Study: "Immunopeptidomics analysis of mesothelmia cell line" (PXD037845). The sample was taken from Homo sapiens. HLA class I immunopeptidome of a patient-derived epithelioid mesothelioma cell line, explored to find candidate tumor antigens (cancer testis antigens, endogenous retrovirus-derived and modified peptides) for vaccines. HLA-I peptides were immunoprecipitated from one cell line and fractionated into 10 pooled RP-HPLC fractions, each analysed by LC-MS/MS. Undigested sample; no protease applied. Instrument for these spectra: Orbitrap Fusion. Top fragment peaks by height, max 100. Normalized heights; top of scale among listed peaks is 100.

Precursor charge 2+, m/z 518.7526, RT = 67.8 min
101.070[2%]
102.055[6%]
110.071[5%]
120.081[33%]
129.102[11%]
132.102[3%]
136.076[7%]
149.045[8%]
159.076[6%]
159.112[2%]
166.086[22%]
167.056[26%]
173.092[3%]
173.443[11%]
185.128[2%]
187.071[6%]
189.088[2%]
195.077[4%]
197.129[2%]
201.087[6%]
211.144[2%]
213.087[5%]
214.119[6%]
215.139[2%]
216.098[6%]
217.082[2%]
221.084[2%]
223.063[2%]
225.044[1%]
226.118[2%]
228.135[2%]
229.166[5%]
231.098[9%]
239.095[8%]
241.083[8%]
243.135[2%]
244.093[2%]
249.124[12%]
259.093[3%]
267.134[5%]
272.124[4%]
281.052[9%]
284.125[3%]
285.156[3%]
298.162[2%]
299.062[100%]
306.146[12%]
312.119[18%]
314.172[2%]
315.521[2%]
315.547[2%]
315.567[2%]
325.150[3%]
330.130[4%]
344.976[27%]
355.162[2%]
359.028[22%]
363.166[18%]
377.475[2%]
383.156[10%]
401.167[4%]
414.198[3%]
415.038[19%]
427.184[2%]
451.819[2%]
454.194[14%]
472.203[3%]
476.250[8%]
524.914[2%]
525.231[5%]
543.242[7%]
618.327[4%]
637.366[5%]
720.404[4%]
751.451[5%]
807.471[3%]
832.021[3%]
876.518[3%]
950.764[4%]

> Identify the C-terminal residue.
Residue: phenylalanine (F).

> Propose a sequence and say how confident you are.
* EEAAAALGGTF | 0.99

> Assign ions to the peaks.
imm. F 120.081
y1 166.086
b3-H2O 312.119
y4-H2O 363.166
b5-H2O 454.194
y2-H2O 249.124
y3-H2O 306.146
b4-H2O 383.156
a2 231.098
y5-H2O 476.250
b2-H2O 241.083
b6 543.242
internal AAA 214.119
a1 102.055
internal GGT 216.098
y2 267.134
b6-H2O 525.231
b4 401.167
y7-H2O 618.327
b3 330.130
internal EAA 272.124
internal AAAA 285.156
b2 259.093
b5 472.203
internal LGG 228.135

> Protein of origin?
Ankyrin repeat domain-containing protein 13C (ANKRD13C, Q8N6S4), residues 28 to 38.